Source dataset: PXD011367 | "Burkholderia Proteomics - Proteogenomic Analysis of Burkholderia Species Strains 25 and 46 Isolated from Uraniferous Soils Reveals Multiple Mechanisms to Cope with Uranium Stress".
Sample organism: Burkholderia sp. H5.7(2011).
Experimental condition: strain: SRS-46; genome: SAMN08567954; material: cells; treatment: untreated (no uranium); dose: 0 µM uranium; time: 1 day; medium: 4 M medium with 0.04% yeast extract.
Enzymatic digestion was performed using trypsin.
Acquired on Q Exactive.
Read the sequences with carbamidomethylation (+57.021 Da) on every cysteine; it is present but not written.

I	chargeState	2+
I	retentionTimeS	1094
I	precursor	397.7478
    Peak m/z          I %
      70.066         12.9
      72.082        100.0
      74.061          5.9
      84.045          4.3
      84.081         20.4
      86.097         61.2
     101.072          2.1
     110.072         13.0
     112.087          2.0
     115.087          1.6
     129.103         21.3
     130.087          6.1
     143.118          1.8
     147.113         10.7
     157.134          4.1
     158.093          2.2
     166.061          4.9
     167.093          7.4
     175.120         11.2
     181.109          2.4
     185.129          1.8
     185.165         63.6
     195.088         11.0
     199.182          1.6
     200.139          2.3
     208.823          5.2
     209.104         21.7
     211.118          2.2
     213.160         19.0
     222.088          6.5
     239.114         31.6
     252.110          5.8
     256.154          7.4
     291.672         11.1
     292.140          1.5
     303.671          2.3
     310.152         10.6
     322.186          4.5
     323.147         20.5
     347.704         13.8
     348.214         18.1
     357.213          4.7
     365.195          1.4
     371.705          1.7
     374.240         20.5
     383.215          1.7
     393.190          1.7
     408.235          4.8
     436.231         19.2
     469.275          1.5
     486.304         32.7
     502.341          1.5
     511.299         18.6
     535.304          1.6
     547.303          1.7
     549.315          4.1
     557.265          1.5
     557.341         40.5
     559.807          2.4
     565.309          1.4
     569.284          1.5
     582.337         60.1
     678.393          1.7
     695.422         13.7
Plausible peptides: {"VLAHNLK": 0.99}
Intensity explained: 70%
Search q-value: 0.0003
Observed mass: 793.481 Da
Residues the ladder does not order: none
What each peak is:
* 147.113 = y1
* 374.240 = y3
* 511.299 = y4
* 256.154 = y4++
* 582.337 = y5
* 291.672 = y5++
* 695.422 = y6
* 348.214 = y6++
* 213.160 = b2
* 535.304 = b5
* 129.103 = y1-H2O
* 130.087 = y1-NH3
* 357.213 = y3-NH3
* 565.309 = y5-NH3
* 678.393 = y6-NH3
* 185.165 = a2
* 157.134 = int. LA-CO
* 181.109 = int. AH-CO
* 185.129 = int. LA
* 209.104 = int. AH
* 252.110 = int. HN
* 322.186 = int. LAH
* 323.147 = int. AHN
* 365.195 = int. HNL
* 436.231 = int. LAHN
* 72.082 = immonium V
* 84.081 = immonium K-NH3
* 86.097 = immonium L/I
* 110.072 = immonium H